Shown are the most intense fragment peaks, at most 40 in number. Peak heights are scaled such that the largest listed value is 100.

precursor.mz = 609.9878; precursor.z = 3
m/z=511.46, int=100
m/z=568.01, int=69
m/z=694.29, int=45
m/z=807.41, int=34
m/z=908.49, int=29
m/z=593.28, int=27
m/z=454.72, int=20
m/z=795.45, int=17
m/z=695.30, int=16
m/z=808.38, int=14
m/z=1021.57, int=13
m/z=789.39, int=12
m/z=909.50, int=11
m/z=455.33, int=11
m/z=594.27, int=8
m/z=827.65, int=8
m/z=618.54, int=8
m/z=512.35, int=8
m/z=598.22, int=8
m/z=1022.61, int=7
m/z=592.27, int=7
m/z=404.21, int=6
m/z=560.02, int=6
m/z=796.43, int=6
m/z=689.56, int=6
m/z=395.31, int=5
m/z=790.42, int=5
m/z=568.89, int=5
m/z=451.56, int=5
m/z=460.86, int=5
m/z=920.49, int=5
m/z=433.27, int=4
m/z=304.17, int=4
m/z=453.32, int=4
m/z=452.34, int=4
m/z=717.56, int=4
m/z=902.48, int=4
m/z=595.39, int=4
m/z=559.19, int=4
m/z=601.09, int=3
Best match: (+304.21)-DLFDLILTC(+57.02)EER, probability 99%
Formula: C74[13C]7H131N17[15N]2O26S
Matched intensity: 87%
Cleavages seen: 8 of 11
Order not shown by the fragments: D1-D4
Explained peaks: 304.17 is y2, 395.31 is y6-H2O++, 404.21 is y6++, 433.27 is y3, 454.72 is b5++, 460.86 is y7++, 511.46 is b6++, 568.01 is b7++, 593.28 is y4, 594.27 is y4 isotope, 618.54 is b8++, 689.56 is b9-H2O++, 694.29 is y5, 695.30 is y5 isotope, 789.39 is y6-H2O, 790.42 is y6-H2O isotope, 795.45 is b4, 796.43 is b4 isotope, 807.41 is y6, 808.38 is y6 isotope, 827.65 is b11++, 902.48 is y7-H2O, 908.49 is b5, 909.50 is b5 isotope, 920.49 is y7, 1021.57 is b6, 1022.61 is b6 isotope

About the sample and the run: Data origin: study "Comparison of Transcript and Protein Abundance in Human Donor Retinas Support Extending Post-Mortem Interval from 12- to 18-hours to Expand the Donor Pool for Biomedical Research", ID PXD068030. organism=Homo sapiens. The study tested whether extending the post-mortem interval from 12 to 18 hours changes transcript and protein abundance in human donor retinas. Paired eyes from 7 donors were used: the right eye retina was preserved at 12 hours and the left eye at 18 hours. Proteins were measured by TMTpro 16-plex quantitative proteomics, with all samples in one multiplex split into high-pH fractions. Protease used: trypsin. Spectra from Orbitrap Eclipse, fragmentation method CID. MS2 resolution: low (0.5 m/z tolerance).